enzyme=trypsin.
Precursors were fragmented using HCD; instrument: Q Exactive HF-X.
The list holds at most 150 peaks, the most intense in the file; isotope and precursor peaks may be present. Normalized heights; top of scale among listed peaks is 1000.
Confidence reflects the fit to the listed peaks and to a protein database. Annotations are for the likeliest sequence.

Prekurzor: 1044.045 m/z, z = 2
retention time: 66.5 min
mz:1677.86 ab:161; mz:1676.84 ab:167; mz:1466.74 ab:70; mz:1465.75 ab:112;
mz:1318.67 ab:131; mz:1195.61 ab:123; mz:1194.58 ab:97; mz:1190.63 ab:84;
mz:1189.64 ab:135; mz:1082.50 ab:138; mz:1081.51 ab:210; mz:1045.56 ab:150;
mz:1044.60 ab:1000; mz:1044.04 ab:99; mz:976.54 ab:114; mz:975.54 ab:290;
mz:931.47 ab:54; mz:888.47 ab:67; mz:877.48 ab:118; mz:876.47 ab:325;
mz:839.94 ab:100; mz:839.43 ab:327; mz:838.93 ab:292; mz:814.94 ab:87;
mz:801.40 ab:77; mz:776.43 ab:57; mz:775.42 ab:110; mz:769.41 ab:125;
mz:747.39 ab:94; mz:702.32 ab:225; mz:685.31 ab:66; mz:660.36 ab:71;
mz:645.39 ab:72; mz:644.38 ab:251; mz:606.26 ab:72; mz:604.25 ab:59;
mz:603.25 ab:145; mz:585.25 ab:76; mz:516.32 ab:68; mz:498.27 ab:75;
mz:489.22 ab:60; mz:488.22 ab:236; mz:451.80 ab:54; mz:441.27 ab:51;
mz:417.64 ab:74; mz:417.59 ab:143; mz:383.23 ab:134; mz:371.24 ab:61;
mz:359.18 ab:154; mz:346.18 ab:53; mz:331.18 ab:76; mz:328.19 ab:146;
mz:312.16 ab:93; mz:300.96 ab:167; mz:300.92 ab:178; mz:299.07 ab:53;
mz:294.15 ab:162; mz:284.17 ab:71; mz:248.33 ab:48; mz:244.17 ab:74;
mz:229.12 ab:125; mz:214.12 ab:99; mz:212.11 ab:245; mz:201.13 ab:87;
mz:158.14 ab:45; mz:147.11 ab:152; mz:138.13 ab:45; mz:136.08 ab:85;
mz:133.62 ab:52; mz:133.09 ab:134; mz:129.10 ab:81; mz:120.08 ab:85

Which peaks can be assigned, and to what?
y1 +K	147.11
y5	516.32
y7 +GA	644.38
y8 +M	775.42
y9 +T	876.47
y10 +V	975.54
y12 +DV	1189.64
y13 +E	1318.67
y14 +F	1465.75
y16 +PN	1676.84
y16(2+)	838.93
y17(2+) +V	888.47
b3 +(-17.03)-QTV	312.16
b7	769.41
y1-H2O	129.10
b3-H2O	294.15
b11-NH3	1194.58
a3	284.17
p(2+)	1044.04
int PNF	359.18
int PNFE	488.22
int PNFED	603.25
int PNFEDV	702.32
imm F	120.08
int PNFE+i	489.22
int PNFED+i	604.25
y8+i	776.43
y9+i	877.48
y10+i	976.54
y16+i	1677.86

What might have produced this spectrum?
(-17.03)-QTVVPNFEDVVTMGANAAIK
Estimated confidence: confident, 99%

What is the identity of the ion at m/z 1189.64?
The signal at m/z 1189.64 corresponds to y12, namely the last 12 residues (DVVTMGANAAIK), charge 1+.

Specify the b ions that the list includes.
b3 and b7.